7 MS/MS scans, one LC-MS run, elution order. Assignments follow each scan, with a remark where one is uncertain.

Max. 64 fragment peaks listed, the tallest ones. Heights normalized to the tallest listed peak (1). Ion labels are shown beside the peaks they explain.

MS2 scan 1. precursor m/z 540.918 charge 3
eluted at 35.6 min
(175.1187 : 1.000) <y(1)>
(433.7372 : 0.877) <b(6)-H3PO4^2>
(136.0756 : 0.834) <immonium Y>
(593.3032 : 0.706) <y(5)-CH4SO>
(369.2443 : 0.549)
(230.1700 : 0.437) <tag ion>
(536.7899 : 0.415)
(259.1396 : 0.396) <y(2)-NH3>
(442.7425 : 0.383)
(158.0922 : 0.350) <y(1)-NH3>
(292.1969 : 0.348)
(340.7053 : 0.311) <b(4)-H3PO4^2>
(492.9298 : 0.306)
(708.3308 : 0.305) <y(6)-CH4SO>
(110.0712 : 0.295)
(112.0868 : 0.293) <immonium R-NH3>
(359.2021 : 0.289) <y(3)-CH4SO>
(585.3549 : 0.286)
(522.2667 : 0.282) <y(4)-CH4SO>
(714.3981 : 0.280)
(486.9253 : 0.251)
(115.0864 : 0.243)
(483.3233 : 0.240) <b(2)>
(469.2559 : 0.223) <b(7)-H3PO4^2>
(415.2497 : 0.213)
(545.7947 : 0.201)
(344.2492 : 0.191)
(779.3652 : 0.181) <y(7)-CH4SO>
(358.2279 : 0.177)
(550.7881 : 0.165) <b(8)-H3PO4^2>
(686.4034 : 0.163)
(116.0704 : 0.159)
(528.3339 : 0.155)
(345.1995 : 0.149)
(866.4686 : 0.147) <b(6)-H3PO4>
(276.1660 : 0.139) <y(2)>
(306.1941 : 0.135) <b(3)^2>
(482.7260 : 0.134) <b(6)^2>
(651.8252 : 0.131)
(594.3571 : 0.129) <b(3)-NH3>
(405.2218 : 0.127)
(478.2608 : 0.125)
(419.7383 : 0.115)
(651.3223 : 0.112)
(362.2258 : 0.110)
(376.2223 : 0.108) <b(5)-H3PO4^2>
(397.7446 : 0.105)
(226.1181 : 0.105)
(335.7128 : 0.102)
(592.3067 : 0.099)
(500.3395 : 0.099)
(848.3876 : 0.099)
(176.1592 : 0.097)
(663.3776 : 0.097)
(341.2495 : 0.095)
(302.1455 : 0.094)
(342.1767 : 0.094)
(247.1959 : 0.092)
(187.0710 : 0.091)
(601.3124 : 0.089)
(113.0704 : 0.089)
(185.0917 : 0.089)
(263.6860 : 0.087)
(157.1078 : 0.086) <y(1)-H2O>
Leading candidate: (+229.16)-RPQS(+79.97)ADAYM(+15.99)TR (confidence 0.99)
Protein: WD repeat-containing protein 47 (WDR47, O94967) | Species: Homo sapiens

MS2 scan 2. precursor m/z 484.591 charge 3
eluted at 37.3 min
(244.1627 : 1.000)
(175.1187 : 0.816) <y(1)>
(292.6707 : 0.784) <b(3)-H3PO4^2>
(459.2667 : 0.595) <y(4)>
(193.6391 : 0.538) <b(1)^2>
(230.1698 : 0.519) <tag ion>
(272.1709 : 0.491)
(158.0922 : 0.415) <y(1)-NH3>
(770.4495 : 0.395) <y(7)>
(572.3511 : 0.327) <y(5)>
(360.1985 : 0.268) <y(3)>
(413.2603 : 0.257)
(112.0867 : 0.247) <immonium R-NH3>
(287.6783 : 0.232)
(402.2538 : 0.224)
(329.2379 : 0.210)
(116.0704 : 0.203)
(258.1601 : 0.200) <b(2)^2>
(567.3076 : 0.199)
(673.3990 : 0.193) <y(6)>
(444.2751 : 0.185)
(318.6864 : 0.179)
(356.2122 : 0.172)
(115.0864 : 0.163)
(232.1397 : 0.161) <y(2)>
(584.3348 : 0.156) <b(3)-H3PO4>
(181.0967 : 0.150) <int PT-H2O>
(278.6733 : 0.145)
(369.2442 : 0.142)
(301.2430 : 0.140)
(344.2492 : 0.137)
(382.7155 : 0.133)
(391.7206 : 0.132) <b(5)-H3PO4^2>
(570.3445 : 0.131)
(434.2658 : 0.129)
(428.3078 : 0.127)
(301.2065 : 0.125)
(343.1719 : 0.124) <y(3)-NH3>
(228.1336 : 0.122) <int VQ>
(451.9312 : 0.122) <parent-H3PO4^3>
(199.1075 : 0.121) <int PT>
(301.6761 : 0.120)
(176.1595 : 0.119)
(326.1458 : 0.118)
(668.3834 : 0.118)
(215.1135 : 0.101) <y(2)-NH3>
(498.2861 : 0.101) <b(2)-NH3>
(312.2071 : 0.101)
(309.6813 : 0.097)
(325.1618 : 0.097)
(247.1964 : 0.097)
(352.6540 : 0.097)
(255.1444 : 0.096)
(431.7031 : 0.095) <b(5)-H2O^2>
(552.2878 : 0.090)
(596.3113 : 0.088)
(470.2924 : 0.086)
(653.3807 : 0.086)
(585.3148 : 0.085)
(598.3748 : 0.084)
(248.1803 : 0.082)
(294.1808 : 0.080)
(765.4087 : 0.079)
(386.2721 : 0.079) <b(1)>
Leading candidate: (+229.16)-RES(+79.97)PTIVQGR (confidence 0.99)
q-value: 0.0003 | Protein: Histidine--tRNA ligase, mitochondrial (HARS2, P49590) | Species: Homo sapiens

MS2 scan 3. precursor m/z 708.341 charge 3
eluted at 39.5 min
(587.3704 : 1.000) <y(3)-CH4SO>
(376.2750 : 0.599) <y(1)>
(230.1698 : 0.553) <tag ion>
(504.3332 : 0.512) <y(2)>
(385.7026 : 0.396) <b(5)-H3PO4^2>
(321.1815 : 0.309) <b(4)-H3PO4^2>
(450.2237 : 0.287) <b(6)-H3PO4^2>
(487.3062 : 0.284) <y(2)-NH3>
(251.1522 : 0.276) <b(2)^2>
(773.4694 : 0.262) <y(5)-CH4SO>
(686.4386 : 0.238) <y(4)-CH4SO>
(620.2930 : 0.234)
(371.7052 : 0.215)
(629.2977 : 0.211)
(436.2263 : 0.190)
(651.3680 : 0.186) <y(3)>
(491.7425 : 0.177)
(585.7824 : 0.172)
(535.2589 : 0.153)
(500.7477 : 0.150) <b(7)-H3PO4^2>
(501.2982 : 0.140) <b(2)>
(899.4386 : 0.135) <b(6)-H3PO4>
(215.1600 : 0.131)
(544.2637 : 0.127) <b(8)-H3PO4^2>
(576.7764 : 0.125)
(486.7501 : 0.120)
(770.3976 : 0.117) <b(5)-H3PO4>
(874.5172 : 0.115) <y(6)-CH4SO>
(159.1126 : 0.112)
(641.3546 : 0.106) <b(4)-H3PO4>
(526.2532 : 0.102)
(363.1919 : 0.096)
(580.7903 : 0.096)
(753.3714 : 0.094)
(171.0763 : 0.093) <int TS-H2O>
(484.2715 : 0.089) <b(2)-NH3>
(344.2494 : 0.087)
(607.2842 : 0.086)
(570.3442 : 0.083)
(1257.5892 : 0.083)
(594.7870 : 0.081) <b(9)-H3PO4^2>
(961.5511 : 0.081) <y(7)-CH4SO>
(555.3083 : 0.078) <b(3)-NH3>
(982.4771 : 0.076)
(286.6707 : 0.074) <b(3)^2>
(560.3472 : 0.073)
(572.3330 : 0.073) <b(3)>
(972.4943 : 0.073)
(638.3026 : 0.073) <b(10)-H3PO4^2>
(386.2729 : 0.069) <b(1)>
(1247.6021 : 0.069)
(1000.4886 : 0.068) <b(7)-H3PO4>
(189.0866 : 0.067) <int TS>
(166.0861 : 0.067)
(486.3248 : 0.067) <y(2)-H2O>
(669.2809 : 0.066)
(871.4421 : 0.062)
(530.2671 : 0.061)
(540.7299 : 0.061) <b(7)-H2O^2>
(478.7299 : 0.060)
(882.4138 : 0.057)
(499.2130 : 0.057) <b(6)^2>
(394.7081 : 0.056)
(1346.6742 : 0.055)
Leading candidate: (+229.16)-RDAS(+79.97)EETSTSVM(+15.99)QK(+229.16) (confidence 0.99)
Protein: Nonsense-mediated mRNA decay factor SMG9 (SMG9, Q9H0W8) | Species: Homo sapiens

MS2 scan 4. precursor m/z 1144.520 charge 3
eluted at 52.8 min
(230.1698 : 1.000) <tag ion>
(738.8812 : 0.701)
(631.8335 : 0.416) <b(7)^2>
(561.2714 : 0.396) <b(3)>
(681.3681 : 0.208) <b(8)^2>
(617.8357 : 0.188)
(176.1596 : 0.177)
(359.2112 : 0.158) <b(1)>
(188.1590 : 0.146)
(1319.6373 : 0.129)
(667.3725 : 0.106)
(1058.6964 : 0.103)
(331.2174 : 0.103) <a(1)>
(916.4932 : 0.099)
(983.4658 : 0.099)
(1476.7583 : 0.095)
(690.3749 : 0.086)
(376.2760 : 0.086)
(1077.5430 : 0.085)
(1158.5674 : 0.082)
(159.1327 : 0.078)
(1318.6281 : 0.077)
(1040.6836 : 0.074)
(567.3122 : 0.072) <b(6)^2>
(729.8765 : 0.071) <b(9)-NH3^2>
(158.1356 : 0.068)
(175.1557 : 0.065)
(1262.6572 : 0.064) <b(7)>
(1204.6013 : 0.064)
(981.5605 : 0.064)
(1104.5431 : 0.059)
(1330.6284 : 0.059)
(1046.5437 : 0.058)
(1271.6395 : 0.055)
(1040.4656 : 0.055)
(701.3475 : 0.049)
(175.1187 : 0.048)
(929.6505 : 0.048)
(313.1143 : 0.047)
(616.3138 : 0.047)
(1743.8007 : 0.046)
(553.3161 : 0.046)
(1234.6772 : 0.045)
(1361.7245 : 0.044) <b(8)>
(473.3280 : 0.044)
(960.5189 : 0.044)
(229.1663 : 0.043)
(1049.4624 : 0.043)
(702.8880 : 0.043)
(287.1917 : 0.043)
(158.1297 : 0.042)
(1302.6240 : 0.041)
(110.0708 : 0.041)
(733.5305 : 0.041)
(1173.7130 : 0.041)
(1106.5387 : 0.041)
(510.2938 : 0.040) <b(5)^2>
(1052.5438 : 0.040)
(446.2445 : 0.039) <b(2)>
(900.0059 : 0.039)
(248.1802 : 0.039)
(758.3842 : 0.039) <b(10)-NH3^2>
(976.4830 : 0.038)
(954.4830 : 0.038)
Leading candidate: (+229.16)-ESDTK(+229.16)NEVNGTSEDIK(+229.16)S(+79.97)EGDTQS(+79.97)N (confidence 0.20); or (+229.16)-ESDTK(+229.16)NEVNGTSEDIK(+229.16)SEGDT(+79.97)QS(+79.97)N (confidence 0.15); or (+229.16)-ESDTK(+229.16)NEVNGTS(+79.97)EDIK(+229.16)SEGDTQS(+79.97)N (confidence 0.15); or (+229.16)-ESDTK(+229.16)NEVNGT(+79.97)SEDIK(+229.16)SEGDTQS(+79.97)N (confidence 0.10)

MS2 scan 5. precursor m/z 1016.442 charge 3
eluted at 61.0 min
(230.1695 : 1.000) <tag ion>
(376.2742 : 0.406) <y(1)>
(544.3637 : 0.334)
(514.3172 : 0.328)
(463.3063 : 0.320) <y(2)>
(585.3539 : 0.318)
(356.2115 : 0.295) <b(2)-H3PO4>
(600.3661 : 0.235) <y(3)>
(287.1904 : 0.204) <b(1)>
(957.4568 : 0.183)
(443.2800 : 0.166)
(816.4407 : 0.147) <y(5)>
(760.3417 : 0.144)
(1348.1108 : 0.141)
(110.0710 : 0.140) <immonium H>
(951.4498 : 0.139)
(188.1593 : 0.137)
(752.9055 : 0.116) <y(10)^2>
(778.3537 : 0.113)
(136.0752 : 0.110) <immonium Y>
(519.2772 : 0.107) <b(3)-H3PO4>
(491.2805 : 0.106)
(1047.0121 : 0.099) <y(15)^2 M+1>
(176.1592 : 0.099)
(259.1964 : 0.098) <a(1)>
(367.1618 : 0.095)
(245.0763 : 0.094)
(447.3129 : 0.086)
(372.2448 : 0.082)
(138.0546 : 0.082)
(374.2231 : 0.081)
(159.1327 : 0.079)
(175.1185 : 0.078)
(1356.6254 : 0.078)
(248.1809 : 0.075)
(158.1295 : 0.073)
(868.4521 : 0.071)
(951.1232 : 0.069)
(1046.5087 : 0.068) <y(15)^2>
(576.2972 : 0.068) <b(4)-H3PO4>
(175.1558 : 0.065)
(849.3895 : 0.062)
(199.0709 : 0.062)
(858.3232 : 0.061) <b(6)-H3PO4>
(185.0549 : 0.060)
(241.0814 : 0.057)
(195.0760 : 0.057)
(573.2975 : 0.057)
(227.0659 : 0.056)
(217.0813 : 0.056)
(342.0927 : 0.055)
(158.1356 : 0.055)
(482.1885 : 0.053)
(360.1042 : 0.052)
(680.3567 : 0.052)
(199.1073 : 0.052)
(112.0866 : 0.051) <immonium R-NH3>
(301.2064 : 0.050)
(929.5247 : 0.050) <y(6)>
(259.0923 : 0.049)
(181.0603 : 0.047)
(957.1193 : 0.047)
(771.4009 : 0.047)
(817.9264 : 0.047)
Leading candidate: (+229.16)-GS(+79.97)YGS(+79.97)DAEEEEYRQQLSEHSK(+229.16) (confidence 0.50); or (+229.16)-GS(+79.97)YGSDAEEEEY(+79.97)RQQLSEHSK(+229.16) (confidence 0.45)
Protein: Tight junction protein 2 (TJP2, Q9UDY2) | Species: Homo sapiens

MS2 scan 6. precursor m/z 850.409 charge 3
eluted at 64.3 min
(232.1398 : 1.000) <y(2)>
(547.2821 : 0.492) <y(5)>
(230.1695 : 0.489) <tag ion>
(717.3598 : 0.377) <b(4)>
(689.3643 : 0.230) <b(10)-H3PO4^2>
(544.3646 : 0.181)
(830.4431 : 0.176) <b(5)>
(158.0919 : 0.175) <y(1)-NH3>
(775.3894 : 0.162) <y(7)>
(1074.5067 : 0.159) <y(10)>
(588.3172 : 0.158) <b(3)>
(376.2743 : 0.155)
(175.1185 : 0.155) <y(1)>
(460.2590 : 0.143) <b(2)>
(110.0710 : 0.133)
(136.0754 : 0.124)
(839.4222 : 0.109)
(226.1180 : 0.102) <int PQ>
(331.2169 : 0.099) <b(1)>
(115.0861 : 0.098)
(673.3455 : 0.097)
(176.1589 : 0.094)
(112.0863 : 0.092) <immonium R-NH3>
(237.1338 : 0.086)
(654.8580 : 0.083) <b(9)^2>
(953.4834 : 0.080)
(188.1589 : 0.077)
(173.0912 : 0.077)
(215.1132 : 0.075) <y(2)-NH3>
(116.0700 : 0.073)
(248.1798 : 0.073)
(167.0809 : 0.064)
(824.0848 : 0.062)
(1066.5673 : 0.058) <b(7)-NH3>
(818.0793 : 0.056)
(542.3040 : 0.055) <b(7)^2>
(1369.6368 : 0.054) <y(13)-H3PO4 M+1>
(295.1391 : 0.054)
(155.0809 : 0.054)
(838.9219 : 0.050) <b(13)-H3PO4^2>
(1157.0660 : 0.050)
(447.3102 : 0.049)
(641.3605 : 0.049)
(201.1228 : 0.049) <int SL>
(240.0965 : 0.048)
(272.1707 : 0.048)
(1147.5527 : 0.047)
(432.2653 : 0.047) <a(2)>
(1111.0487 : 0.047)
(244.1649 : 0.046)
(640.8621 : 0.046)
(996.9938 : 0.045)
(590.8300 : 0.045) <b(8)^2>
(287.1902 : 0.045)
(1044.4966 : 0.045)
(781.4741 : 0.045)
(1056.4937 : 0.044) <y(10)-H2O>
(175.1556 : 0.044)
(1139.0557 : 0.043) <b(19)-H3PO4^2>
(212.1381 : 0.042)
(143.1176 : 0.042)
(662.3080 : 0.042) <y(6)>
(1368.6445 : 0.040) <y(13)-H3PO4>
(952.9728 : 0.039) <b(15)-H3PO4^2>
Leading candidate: (+229.16)-TEQELPRPQS(+79.97)PSDLDSLDGR (confidence 0.99)
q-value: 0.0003 | Protein: Atrophin-1 (ATN1, P54259) | Species: Homo sapiens

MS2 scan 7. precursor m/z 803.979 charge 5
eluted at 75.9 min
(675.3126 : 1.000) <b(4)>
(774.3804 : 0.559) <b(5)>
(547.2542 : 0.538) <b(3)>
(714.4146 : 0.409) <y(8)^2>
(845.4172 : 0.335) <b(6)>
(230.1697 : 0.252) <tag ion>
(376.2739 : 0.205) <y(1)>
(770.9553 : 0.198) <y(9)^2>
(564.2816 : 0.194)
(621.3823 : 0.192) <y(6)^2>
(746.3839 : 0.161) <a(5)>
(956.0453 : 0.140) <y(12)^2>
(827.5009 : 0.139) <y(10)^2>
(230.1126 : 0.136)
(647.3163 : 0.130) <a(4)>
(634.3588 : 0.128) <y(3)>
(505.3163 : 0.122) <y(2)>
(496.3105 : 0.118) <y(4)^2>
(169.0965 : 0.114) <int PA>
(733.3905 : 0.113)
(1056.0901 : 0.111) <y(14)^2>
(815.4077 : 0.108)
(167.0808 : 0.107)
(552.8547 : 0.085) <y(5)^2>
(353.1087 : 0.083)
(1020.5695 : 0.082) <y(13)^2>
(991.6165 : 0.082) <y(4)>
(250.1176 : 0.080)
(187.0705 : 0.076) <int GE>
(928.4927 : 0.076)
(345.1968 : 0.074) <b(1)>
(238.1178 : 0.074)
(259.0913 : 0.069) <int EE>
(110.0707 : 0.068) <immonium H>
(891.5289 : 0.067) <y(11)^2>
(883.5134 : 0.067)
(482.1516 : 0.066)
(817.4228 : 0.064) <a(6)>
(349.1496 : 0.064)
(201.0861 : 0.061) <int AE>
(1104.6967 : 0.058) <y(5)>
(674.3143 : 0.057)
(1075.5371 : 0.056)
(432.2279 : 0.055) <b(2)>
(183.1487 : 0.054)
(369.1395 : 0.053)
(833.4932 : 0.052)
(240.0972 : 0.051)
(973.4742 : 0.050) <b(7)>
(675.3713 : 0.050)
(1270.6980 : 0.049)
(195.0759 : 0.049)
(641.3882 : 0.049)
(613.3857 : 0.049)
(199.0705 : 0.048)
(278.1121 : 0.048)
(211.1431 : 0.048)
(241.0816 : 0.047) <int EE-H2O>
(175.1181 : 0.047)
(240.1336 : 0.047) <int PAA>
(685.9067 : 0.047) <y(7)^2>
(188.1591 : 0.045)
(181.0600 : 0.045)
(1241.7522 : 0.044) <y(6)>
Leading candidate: (+229.16)-DSDQVAQS(+79.97)DGEES(+79.97)PAAEEQLLGEHIK(+229.16)EEK(+229.16) (confidence 0.99)
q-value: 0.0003 | Protein: Protein transport protein Sec31A (SEC31A, O94979) | Species: Homo sapiens

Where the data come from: Sample: Homo sapiens. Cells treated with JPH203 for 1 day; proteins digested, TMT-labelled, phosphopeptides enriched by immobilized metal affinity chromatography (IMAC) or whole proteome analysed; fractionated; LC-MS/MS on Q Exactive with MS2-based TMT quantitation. Protein cleavage by trypsin. MS instrument: Q Exactive.